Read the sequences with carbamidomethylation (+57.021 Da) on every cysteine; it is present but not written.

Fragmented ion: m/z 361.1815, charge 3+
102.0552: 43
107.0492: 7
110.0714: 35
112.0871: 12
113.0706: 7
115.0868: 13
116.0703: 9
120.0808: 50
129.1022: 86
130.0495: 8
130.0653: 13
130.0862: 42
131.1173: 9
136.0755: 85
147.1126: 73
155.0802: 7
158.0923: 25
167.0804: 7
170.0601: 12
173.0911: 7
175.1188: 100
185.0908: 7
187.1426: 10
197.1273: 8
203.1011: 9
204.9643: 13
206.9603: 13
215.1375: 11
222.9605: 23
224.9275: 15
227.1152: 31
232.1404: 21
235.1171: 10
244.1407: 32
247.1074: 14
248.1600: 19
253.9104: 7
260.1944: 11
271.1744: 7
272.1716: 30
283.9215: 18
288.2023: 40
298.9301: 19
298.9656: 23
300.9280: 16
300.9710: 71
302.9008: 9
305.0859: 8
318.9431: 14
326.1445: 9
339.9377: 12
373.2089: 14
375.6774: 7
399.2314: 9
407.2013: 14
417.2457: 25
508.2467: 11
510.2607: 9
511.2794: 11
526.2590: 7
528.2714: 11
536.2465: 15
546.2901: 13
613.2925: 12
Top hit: SRYEEELR
Confidence in the match: 99%
Could also be: -
Mods: none
Formula: C45H72N14O17
Matched intensity: 34%
Cleavages seen: 6 of 7
Source protein: Nuclear receptor corepressor 1 (NCOR1, O75376)
Protein positions: 1913-1920
Taxon: Homo sapiens
Observed mass: 1080.523 Da
Residues the ladder does not order: S1-R2
Explained peaks: 175.1188: y1 | 136.0755: immonium Y | 102.0552: immonium E | 288.2023: y2 | 244.1407: b2 | 227.1152: b2-17 | 158.0923: y1-17 | 417.2457: y3 | 536.2465: b4 | 407.2013: b3 | 546.2901: y4 | 112.0871: immonium R-17 | 399.2314: y3-18 | 271.1744: y2-17

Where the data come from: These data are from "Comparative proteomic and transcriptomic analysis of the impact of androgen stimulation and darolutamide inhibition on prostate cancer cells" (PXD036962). Organism of origin: Homo sapiens. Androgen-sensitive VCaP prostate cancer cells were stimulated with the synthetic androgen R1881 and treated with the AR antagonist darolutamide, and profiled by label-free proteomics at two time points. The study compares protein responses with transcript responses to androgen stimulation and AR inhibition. Sample details: strain: VCaP; material: prostate cancer cell line. Proteolytic enzyme: trypsin. Fragmentation by HCD; spectra measured on Q Exactive Plus.